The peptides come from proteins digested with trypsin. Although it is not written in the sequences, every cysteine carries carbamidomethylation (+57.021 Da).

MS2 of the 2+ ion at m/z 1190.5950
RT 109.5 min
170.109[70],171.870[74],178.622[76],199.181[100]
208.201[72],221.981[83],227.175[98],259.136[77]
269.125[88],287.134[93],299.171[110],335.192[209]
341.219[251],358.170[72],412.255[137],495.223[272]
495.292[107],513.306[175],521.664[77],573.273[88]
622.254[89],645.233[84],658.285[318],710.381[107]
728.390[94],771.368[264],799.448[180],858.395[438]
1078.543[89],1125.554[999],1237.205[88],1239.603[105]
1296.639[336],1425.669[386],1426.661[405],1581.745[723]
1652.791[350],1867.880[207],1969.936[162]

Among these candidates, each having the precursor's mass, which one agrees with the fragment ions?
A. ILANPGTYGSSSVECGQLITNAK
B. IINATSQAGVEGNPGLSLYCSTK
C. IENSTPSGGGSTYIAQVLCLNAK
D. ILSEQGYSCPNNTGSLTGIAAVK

Best fit: B
Matched b and y ions stand at 2 for A, 17 for B, 0 for C and 1 for D.

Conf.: almost certain, 99%
Peak labels:
a2	199.181
b2	227.175
GNP internal	269.125
NAT internal	287.134
INA internal	299.171
y3	335.192
b3	341.219
b4	412.255
y4	495.223
b5-H2O	495.292
b5	513.306
y5	658.285
b7-H2O	710.381
b7	728.390
y6	771.368
y7	858.395
y10	1125.554
y11	1239.603
y12	1296.639
y13	1425.669
y13 M+1	1426.661
y15	1581.745
y16	1652.791
y18	1867.880